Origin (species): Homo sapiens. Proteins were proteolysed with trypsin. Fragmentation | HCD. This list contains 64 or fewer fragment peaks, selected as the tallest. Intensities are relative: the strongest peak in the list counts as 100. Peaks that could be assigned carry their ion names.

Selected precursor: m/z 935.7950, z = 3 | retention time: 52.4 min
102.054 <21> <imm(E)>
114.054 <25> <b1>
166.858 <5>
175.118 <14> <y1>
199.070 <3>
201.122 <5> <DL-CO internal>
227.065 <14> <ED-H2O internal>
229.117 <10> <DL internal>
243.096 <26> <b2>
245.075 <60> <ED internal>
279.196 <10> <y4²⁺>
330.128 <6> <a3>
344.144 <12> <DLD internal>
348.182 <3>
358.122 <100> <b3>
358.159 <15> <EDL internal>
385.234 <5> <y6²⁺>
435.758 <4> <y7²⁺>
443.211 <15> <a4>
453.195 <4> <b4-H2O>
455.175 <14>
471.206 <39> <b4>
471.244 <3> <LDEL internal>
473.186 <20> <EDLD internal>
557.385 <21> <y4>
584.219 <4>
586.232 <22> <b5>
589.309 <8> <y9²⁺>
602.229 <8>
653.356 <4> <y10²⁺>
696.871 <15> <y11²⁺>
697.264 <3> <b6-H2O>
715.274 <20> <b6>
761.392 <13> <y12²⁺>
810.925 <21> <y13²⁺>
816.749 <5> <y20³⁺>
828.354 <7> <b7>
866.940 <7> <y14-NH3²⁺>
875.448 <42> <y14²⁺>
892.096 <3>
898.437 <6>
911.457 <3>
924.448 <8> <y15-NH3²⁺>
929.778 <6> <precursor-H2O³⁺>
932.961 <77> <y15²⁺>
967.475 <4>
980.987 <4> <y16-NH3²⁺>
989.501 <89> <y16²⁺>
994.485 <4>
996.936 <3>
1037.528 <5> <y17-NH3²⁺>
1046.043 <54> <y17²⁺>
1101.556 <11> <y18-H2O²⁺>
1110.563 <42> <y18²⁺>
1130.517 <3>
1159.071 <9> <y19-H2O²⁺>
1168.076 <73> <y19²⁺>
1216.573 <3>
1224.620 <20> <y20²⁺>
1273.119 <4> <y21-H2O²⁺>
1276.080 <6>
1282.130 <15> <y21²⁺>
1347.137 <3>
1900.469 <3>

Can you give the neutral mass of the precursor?
It comes to 2804.363 Da, via (m/z − 1.00728) × 3.

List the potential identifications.
(ac)-AEDLDELLDEVESKFC(cam)TPDLLRR
Probability: 99%
Lower-ranked matches: none